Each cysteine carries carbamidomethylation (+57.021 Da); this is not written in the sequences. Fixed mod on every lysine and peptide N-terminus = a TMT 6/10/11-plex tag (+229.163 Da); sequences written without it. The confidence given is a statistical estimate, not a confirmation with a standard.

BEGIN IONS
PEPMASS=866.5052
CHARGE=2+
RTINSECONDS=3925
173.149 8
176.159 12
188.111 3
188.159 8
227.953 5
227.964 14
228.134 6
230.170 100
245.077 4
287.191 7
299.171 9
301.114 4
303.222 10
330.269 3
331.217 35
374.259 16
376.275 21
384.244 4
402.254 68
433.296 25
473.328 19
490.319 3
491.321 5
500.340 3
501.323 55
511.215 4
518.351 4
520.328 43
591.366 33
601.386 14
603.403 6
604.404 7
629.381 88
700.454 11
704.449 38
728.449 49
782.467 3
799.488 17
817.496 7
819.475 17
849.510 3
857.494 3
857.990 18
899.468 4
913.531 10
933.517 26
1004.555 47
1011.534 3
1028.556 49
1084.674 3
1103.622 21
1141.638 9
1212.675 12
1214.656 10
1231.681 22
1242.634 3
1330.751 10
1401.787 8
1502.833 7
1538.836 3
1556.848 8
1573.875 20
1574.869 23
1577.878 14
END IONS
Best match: TAVQVANDLASGK - firm
Mods: only the fixed ones; Molecular formula: C69[13C]8H132N18[15N]2O24; Explained intensity: 83%; Bonds covered: 12 of 12; Protein: Trifunctional enzyme subunit alpha, mitochondrial (Mtpalpha, Q9V397); Protein positions: 254-266; Precursor neutral mass: 1730.996 Da; Stretches of unproven order: none
Peak assignments: whole tag 230.170, b(4) 629.381, b(2) 402.254, b(3) 501.323, b(5) 728.449, b(8) 1028.556, y(8) 1004.555, y(3) 520.328, y(5) 704.449, b(1) 331.217, y(4) 591.366, y(7) 933.517, y(2) 433.296, y(10) 1231.681, y(1) 376.275, y(9) 1103.622, a(3) 473.328, p-NH3(2+) 857.990, b(6) 799.488, y(6) 819.475, a(2) 374.259, a(4) 601.386, b(10) 1212.675, a(5) 700.454, a(1) 303.222, b(7) 913.531, y(11) 1330.751, y(10)-NH3 1214.656, b(9) 1141.638, internal AVQ 299.171, y(12) 1401.787, internal VQ 228.134, b(2)-H2O 384.244, internal AND 301.114, b(6)-NH3 782.467, b(8)-NH3 1011.534, p-H2O(2+) 857.494

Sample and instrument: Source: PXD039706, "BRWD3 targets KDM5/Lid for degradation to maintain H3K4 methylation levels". Taxon: Drosophila melanogaster. Proteins were cut into peptides with trypsin. The instrument in this experiment was Orbitrap Fusion; ions were fragmented by HCD.